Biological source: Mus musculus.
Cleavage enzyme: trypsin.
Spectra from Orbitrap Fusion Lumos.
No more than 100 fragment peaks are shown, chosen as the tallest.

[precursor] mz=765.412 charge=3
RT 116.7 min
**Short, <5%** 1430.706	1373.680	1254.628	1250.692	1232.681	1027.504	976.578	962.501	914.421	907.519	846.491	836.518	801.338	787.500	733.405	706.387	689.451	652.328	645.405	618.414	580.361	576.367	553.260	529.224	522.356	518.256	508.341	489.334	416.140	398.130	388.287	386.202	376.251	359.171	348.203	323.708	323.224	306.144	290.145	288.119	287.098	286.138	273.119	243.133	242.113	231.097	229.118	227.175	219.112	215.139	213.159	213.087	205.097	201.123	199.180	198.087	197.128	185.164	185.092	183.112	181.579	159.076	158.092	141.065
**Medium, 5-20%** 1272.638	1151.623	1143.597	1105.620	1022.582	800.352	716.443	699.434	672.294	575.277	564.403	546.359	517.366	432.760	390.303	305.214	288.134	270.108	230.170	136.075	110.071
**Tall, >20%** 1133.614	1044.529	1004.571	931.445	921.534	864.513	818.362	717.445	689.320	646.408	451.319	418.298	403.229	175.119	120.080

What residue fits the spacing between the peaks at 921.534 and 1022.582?
The observed gap, 101.048, agrees with the residue mass of threonine (T), 101.048.

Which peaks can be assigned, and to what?
175.12 -> y1 | 290.15 -> y2 | 403.23 -> y3 | 518.26 -> y4 | 575.28 -> y5 | 689.32 -> y6 | 818.36 -> y7 | 931.45 -> y8 | 1044.53 -> y9 | 1143.60 -> y10 | 1272.64 -> y11 | 1373.68 -> y12 | 1430.71 -> y13 | 418.30 -> b1 | 517.37 -> b2 | 646.41 -> b3 | 717.45 -> b4 | 864.51 -> b5 | 921.53 -> b6 | 1022.58 -> b7 | 1151.62 -> b8 | 1250.69 -> b9 | 158.09 -> y1-NH3 | 273.12 -> y2-NH3 | 386.20 -> y3-NH3 | 672.29 -> y6-NH3 | 800.35 -> y7-H2O | 801.34 -> y7-NH3 | 914.42 -> y8-NH3 | 1027.50 -> y9-NH3 | 1254.63 -> y11-H2O | 699.43 -> b4-H2O | 1004.57 -> b7-H2O | 1133.61 -> b8-H2O | 1232.68 -> b9-H2O | 390.30 -> a1 | 618.41 -> a3 | 689.45 -> a4 | 836.52 -> a5 | 141.07 -> GT-H2O internal | 159.08 -> GT internal | 185.16 -> VL-CO internal | 199.18 -> LL-CO internal | 201.12 -> VE-CO internal | 205.10 -> FG internal | 213.09 -> TE-H2O internal | 213.16 -> VL internal | 215.14 -> LE-CO internal | 219.11 -> AF internal | 227.18 -> LL internal | 229.12 -> VE internal | 231.10 -> TE internal | 243.13 -> LE internal | 270.11 -> GTE-H2O internal | 286.14 -> GDI internal | 287.10 -> NGD internal | 288.12 -> GTE internal | 288.13 -> FGT-H2O internal | 306.14 -> FGT internal | 416.14 -> ENGD internal | 120.08 -> imm. F | 305.21 -> intact tag

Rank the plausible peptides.
1. [TMTpro]-IVEAFGTEVLLENGDIDR (prob. 0.99)